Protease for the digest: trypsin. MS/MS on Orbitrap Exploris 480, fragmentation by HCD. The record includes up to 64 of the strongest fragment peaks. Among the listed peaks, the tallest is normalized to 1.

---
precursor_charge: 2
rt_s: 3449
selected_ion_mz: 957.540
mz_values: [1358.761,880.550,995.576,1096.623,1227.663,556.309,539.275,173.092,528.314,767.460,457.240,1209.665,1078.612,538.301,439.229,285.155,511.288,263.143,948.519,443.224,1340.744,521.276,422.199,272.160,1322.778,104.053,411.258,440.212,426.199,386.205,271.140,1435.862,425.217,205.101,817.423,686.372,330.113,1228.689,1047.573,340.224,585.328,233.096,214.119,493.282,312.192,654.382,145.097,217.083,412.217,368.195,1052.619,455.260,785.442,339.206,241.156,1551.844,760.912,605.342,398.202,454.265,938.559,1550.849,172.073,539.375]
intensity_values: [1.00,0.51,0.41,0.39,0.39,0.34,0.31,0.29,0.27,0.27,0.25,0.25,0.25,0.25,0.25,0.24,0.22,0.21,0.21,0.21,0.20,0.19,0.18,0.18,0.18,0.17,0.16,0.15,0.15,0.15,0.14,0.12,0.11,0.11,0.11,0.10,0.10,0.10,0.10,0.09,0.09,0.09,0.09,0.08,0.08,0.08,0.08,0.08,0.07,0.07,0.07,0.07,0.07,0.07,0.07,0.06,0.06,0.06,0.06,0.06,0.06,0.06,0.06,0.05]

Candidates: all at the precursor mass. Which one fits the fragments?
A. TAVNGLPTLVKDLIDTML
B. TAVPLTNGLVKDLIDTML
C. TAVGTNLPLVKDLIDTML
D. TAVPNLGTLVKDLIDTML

It's A: TAVNGLPTLVKDLIDTML. A count of matched b and y ions gives 13 for A, 10 for B, 10 for C and 10 for D.

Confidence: 99%
Fragment annotation:
104.05 immonium M
145.10 a_2
172.07 int(NG)
173.09 b_2
205.10 int(TM-CO)
214.12 int(VN)
217.08 int(DT)
233.10 int(TM)
263.14 y_2
271.14 int(VNG)
272.16 b_3
285.16 int(AVN)
312.19 int(LPT)
368.20 b_4-H2O
386.21 b_4
411.26 int(PTLV)
425.22 b_5-H2O
426.20 b_5-NH3
443.22 b_5
528.31 a_6
538.30 b_6-H2O
539.28 b_6-NH3
556.31 b_6
605.34 b_12++
654.38 int(PTLVKD)
948.52 y_8
1047.57 y_9
1209.67 b_12
1322.78 b_13
1340.74 y_12-H2O
1358.76 y_12
1435.86 b_14